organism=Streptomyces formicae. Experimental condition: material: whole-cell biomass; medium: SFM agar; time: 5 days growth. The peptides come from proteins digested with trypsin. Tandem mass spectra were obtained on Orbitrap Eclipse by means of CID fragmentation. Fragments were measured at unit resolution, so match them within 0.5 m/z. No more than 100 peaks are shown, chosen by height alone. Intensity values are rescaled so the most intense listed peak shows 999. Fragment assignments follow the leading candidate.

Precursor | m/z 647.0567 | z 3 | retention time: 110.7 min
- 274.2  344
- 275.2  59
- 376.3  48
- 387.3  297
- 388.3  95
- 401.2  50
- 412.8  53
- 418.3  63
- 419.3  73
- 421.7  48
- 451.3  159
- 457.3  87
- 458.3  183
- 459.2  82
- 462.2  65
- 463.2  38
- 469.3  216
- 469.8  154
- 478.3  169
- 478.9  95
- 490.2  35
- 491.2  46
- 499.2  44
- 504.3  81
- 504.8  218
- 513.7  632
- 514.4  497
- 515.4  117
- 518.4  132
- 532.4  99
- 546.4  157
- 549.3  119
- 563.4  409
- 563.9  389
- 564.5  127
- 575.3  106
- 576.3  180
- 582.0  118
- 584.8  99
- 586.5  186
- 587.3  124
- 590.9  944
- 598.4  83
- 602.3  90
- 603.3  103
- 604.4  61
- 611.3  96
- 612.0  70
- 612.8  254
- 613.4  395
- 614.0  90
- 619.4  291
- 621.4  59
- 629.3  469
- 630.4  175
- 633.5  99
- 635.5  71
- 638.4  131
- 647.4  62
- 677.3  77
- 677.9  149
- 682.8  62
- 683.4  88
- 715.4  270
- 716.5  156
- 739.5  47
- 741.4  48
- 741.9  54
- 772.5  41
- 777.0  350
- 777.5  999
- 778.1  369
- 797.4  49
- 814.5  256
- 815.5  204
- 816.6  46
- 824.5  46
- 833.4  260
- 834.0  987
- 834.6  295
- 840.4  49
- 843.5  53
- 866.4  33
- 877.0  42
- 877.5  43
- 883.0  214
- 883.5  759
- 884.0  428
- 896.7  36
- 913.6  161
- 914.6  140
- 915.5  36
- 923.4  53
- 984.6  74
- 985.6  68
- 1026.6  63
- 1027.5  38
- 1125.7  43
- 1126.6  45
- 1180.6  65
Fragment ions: 274.2 y(2), 387.3 y(3), 388.3 y(3)+i, 457.3 y(8)^2, 458.3 y(4), 504.8 b(7)-H2O^2, 513.7 b(7)^2, 549.3 y(10)^2, 563.4 b(8)^2, 586.5 y(5), 612.8 b(9)^2, 715.4 y(6), 716.5 y(6)+i, 777.0 b(12)^2, 814.5 y(7), 834.0 b(13)^2, 883.5 b(14)^2, 913.6 y(8), 984.6 y(9), 1026.6 b(7), 1027.5 b(7)+i, 1125.7 b(8)
Likeliest peptide: [+304.2071]-PIPETLAVVEQALVR
Probability: 99%
Chemical formula: C82[13C]7H152N20[15N]2O25; Precursor mass error: +0.4 ppm; Matched intensity: 35%; Organism: Streptomyces formicae; Order taken from the database: P1-T5